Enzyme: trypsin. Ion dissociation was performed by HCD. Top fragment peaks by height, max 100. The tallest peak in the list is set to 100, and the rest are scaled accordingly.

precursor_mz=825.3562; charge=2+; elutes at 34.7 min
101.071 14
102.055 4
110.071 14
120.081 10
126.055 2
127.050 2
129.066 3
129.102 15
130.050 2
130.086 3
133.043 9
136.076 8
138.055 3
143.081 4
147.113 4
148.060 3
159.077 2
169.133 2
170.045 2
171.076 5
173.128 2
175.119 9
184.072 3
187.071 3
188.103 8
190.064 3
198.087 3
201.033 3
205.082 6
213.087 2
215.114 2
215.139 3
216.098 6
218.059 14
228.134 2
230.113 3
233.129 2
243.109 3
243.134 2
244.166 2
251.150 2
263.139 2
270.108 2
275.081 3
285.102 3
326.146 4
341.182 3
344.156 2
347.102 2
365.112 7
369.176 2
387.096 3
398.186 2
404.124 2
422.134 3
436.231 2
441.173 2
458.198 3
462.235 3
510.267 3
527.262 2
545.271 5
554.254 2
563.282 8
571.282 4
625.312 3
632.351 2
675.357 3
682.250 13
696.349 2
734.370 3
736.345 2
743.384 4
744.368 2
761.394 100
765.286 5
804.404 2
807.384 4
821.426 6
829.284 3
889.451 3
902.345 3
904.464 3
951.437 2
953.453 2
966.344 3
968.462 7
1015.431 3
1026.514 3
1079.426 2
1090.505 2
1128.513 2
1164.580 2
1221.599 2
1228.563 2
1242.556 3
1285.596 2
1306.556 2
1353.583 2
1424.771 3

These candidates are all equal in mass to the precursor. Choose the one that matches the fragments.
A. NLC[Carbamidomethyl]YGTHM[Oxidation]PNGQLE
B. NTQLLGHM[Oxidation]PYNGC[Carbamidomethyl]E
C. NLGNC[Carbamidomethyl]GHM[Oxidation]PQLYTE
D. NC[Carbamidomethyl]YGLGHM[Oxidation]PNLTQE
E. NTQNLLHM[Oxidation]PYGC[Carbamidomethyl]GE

Candidate E: NTQNLLHM[Oxidation]PYGC[Carbamidomethyl]GE. Number of matched b and y ions: 2 for A, 6 for B, 2 for C, 2 for D and 16 for E.

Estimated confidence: confident, 99%
Annotation: 148.06 = y1 +E, 205.08 = y2 +G, 365.11 = y3 +C[Carbamidomethyl], 422.13 = y4 +G, 682.25 = y6 +PY, 829.28 = y7 +M[Oxidation], 966.34 = y8 +H, 1079.43 = y9 +L, 1306.56 = y11 +NL, 216.10 = b2 +NT, 344.16 = b3 +Q, 458.20 = b4 +N, 571.28 = b5 +L, 821.43 = b7 +LH, 968.46 = b8 +M[Oxidation], 1285.60 = b11 +PYG, 130.05 = y1-H2O, 187.07 = y2-H2O, 347.10 = y3-H2O, 404.12 = y4-H2O, 765.29 = y7-CH4SO, 902.35 = y8-CH4SO, 1015.43 = y9-CH4SO, 1128.51 = y10-CH4SO, 1242.56 = y11-CH4SO, 198.09 = b2-H2O, 326.15 = b3-H2O, 441.17 = b4-NH3, 554.25 = b5-NH3, 804.40 = b7-NH3, 904.46 = b8-CH4SO, 951.44 = b8-NH3, 1164.58 = b10-CH4SO, 1221.60 = b11-CH4SO, 188.10 = a2, 275.08 = GC[Carbamidomethyl]G internal, 398.19 = LHM[Oxidation] internal, 101.07 = imm. Q, 102.06 = imm. E, 110.07 = imm. H, 133.04 = imm. C(cam), 136.08 = imm. Y